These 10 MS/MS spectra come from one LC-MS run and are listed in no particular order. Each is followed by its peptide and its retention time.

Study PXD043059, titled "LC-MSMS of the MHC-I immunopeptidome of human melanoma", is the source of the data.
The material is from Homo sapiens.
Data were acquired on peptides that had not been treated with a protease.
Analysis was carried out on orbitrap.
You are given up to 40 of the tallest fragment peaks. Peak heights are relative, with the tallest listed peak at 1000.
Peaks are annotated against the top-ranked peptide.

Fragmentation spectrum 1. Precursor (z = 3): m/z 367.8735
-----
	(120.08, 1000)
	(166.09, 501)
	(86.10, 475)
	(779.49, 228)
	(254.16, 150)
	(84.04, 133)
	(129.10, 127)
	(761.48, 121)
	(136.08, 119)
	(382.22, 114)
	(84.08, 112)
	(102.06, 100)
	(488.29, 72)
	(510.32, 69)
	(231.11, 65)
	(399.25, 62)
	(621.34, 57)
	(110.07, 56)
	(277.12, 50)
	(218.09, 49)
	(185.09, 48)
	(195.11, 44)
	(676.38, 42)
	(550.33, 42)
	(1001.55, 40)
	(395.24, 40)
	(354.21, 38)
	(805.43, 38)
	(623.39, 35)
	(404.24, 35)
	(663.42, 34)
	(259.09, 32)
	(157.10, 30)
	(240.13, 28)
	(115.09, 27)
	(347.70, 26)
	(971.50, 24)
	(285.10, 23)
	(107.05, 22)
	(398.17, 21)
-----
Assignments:
166.09,y1
254.16,b2
382.22,b3
510.32,b4
347.70,b6²⁺
404.24,b7²⁺
277.12,y2-H2O
676.38,b6-H2O
395.24,b7-H2O²⁺
157.10,int(PS-CO)
185.09,int(PS)
354.21,int(PQK)
84.04,E-H2O immonium
84.08,K-NH3 immonium
86.10,L/I immonium
102.06,E immonium
120.08,F immonium
ID: RPQKPSLEF (very high)
Retention time: 53.3 min

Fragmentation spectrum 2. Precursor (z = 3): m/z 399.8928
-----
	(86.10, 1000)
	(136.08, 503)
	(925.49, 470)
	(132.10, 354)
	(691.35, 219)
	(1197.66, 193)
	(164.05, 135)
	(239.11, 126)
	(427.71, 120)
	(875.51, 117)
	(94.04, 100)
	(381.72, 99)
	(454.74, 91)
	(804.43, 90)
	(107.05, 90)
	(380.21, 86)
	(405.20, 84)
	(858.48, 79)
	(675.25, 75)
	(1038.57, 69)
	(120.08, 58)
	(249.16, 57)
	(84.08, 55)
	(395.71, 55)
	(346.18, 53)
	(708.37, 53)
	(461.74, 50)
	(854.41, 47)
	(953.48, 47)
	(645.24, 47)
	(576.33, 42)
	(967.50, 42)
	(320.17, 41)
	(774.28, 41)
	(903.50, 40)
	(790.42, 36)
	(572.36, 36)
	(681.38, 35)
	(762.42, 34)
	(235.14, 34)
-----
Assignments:
132.10,y1
320.17,b2
576.33,b4
691.35,b5
346.18,b5²⁺
790.42,b6
395.71,b6²⁺
953.48,b7
762.42,a6
925.49,a7
1197.66,precursor
84.08,K-NH3 immonium
86.10,L/I immonium
136.08,Y immonium
ID: RYKQDVYLL (very high)
Retention time: 63.4 min

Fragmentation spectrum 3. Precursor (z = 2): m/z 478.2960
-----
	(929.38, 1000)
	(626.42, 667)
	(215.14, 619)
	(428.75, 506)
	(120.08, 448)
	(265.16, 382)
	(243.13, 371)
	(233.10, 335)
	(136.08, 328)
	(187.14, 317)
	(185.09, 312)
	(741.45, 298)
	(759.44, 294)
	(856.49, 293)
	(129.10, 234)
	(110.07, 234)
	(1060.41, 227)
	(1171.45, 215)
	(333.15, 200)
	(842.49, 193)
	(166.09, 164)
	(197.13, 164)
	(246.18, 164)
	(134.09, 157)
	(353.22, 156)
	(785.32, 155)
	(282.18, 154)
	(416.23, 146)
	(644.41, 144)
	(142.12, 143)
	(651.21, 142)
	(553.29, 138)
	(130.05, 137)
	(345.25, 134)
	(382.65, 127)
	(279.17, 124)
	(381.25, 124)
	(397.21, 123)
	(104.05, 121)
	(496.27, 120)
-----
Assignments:
246.18,y2
345.25,y3
626.42,y6
741.45,y7
842.49,y8
215.14,b2
197.13,b2-H2O
187.14,a2
282.18,int(PAI)
381.25,int(PAIV)
397.21,int(DPAI)
ID: LTDPAIVKV (very high)
Retention time: 68.5 min

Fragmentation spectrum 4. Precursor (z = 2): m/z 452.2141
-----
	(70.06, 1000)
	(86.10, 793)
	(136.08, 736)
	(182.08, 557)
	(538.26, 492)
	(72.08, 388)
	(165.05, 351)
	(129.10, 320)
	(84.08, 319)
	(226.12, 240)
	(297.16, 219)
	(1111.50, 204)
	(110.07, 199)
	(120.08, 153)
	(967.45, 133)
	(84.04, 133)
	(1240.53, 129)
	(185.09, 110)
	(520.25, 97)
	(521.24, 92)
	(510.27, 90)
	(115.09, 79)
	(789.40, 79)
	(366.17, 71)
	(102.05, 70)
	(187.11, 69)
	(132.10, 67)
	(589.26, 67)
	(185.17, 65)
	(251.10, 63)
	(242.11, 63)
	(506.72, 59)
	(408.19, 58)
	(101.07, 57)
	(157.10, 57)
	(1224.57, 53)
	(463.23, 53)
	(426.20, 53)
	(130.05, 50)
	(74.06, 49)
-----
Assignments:
182.08,y1
366.17,y3
226.12,b2
297.16,b3
538.26,b6
251.10,y2-H2O
589.26,y6-H2O
463.23,b5-H2O
520.25,b6-H2O
521.24,b6-NH3
510.27,a6
157.10,int(PS-CO)
185.09,int(PS)
242.11,int(PSG)
426.20,int(PSGPS)
70.06,P immonium
84.04,Q-NH3 immonium
101.07,Q immonium
136.08,Y immonium
ID: PQAPSGPSY (high)
Retention time: 45.0 min

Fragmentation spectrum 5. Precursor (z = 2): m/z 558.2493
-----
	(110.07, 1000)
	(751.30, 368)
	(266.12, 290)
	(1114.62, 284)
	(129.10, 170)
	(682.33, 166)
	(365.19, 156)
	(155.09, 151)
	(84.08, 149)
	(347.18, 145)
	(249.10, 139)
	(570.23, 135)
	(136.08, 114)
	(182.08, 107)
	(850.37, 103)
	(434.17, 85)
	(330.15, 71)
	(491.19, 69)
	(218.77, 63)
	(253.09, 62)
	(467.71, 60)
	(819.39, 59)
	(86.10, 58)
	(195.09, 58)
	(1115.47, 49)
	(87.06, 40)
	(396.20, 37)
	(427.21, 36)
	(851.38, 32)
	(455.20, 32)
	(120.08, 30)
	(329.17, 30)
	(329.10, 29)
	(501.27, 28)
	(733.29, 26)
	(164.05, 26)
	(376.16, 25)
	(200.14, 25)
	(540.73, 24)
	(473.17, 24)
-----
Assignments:
182.08,y1
434.17,y3
491.19,y4
751.30,y6
376.16,y6²⁺
850.37,y7
266.12,b2
365.19,b3
682.33,b6
819.39,b7
467.71,b8²⁺
473.17,y4-H2O
733.29,y6-H2O
249.10,b2-NH3
347.18,b3-H2O
195.09,int(GH)
253.09,int(HD)
455.20,int(PYGH)
570.23,int(PYGHD)
110.07,H immonium
136.08,Y immonium
ID: HQVPYGHDY (very high)
Retention time: 35.4 min

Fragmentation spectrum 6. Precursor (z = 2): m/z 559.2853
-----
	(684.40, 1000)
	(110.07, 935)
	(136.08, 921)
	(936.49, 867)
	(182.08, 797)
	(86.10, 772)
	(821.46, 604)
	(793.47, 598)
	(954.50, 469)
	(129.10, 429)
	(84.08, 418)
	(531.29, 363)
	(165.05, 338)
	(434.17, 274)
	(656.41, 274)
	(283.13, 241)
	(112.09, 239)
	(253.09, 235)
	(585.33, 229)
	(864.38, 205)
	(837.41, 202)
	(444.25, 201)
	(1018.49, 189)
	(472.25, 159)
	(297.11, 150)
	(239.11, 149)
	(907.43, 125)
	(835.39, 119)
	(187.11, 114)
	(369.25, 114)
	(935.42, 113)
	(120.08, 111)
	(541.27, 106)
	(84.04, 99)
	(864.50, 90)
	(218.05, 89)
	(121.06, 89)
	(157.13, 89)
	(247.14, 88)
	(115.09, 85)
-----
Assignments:
182.08,y1
297.11,y2
434.17,y3
1018.49,y8
187.11,b2
472.25,b4
585.33,b5
684.40,b6
821.46,b7
936.49,b8
444.25,a4
656.41,a6
793.47,a7
253.09,int(HD)
84.04,E-H2O immonium
86.10,L/I immonium
110.07,H immonium
112.09,R-NH3 immonium
136.08,Y immonium
ID: VSERIVHDY (very high)
Retention time: 40.5 min

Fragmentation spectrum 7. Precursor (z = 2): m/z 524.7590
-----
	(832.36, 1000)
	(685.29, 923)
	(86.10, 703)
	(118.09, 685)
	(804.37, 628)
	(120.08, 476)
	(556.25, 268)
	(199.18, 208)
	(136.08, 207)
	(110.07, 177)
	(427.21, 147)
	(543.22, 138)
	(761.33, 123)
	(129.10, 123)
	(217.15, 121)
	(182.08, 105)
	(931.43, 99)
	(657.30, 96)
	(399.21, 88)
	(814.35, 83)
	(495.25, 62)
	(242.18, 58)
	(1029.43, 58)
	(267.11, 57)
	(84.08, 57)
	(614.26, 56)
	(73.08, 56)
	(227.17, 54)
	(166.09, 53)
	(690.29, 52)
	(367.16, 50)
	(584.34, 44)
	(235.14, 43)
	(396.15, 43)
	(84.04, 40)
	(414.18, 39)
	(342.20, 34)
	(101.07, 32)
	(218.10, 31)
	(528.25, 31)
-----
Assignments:
118.09,y1
217.15,y2
427.21,b4
556.25,b5
685.29,b6
832.36,b7
931.43,b8
814.35,b7-H2O
399.21,a4
657.30,a6
804.37,a7
267.11,int(HE)
396.15,int(HEE)
414.18,int(FHE)
543.22,int(FHEE)
84.04,E-H2O immonium
110.07,H immonium
120.08,F immonium
ID: AAFHEEFVV (very high)
Retention time: 76.5 min

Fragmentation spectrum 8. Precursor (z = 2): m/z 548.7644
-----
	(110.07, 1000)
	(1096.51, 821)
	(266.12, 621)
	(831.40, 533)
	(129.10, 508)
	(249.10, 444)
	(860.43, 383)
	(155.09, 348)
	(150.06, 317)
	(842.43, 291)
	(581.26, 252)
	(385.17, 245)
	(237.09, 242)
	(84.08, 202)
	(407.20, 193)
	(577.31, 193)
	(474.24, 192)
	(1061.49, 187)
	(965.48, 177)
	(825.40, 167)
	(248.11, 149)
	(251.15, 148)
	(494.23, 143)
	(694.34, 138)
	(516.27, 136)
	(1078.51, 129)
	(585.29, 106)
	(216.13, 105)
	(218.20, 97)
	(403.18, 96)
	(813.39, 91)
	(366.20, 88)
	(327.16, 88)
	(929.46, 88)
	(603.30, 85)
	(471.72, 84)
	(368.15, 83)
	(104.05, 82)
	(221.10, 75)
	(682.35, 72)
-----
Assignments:
150.06,y1
237.09,y2
494.23,y4
581.26,y5
694.34,y6
831.40,y7
266.12,b2
403.18,b3
516.27,b4
603.30,b5
366.20,b6²⁺
860.43,b7
474.24,b8²⁺
813.39,y7-H2O
407.20,y7-H2O²⁺
471.72,y8-NH3²⁺
248.11,b2-H2O
249.10,b2-NH3
385.17,b3-H2O
585.29,b5-H2O
842.43,b7-H2O
929.46,b8-H2O
1096.51,precursor
216.13,int(SK)
251.15,int(HL)
84.08,K-NH3 immonium
104.05,M immonium
110.07,H immonium
ID: HQHLSKESM (very high)
Retention time: 19.2 min

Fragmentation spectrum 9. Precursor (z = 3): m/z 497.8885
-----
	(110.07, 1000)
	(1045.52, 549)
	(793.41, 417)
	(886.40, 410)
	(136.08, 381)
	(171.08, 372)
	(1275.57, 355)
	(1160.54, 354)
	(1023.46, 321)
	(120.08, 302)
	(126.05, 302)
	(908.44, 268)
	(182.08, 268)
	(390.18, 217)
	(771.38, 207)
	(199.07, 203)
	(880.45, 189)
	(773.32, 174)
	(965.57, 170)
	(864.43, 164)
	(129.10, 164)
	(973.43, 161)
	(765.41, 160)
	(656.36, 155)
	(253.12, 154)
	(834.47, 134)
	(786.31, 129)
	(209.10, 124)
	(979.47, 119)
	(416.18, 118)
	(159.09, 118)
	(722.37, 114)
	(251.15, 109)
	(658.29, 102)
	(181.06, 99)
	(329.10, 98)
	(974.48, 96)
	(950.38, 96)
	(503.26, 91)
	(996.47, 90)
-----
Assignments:
182.08,y1
253.12,y2
390.18,y3
503.26,y4
974.48,y7
1045.52,y8
1160.54,y9
1275.57,y10
199.07,b2-H2O
209.10,int(HA)
251.15,int(IH)
110.07,H immonium
136.08,Y immonium
159.09,W immonium
ID: ESDDARWEIHAY (very high)
Retention time: 62.8 min

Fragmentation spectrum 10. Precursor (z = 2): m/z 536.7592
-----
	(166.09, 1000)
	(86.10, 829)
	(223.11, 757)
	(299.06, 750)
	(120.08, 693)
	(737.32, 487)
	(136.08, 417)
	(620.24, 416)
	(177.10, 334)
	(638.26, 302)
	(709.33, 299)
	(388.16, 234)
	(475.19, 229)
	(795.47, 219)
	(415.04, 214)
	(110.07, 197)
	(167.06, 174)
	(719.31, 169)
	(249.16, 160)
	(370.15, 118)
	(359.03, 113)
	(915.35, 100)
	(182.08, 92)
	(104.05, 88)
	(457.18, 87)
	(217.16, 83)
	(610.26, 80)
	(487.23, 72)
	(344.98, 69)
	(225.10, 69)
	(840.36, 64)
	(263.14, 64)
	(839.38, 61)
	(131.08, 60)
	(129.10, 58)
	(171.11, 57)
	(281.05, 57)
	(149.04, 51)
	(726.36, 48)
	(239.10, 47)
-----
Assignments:
166.09,y1
223.11,y2
388.16,b3
475.19,b4
638.26,b5
737.32,b6
370.15,b3-H2O
457.18,b4-H2O
620.24,b5-H2O
719.31,b6-H2O
610.26,a5
709.33,a6
171.11,int(IG)
225.10,int(HS)
263.14,int(YV)
487.23,int(HSYV)
86.10,L/I immonium
110.07,H immonium
120.08,F immonium
136.08,Y immonium
ID: SYHSYVIGF (very high)
Retention time: 80.2 min